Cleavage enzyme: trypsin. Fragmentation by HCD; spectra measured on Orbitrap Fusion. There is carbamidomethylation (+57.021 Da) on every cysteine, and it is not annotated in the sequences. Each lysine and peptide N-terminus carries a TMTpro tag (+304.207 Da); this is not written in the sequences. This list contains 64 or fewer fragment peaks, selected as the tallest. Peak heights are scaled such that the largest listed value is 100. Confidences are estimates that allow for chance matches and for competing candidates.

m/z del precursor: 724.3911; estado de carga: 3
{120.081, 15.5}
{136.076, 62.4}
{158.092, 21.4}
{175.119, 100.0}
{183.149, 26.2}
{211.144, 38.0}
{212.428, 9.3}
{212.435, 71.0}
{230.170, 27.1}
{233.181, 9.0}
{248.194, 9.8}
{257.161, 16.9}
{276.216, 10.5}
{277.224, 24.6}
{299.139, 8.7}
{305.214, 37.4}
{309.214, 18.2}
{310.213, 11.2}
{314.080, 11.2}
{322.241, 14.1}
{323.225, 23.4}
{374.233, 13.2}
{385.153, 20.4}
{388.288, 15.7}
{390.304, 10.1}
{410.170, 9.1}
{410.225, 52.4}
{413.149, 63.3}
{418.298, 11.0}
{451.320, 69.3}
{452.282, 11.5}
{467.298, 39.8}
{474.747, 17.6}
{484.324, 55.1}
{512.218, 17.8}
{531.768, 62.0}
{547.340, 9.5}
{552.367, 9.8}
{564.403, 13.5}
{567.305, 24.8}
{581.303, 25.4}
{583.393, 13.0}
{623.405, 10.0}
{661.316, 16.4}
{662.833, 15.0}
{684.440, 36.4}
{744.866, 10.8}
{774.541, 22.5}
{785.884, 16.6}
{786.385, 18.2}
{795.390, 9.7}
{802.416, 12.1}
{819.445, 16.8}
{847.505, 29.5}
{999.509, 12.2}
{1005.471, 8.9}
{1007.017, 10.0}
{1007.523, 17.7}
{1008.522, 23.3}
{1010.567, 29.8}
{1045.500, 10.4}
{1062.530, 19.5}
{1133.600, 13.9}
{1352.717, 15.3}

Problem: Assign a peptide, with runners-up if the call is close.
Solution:
#1 RGWDENVYYTVPLVR - 99%

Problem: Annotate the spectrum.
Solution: {"136.076": "imm. Y", "158.092": "y1-NH3", "175.119": "y1", "183.149": "int. PL-CO", "211.144": "int. PL", "257.161": "y2-NH3", "305.214": "whole tag", "310.213": "int. VPL", "410.225": "b4^2+", "467.298": "y4-NH3", "474.747": "b5^2+", "484.324": "y4", "531.768": "b6^2+", "581.303": "b7^2+", "583.393": "y5", "662.833": "b8^2+", "684.440": "y6", "785.884": "b10-H2O^2+", "786.385": "b10-H2O^2+ isotope", "802.416": "b4-NH3", "819.445": "b4", "847.505": "y7", "1010.567": "y8", "1045.500": "b6-NH3", "1062.530": "b6", "1352.717": "y11"}

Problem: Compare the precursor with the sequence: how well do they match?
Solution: We calculate m/z 724.3905, so the error is +0.9 ppm.

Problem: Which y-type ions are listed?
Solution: y1, y4, y5, y6, y7, y8 and y11.

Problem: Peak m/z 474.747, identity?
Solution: m/z 474.747: b5^2+, the first 5 residues (RGWDE), charge 2+.

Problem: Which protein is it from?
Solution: Nipsnap homolog 1 (Nipsnap1, A0A8I6ALY8), residues 284 to 298.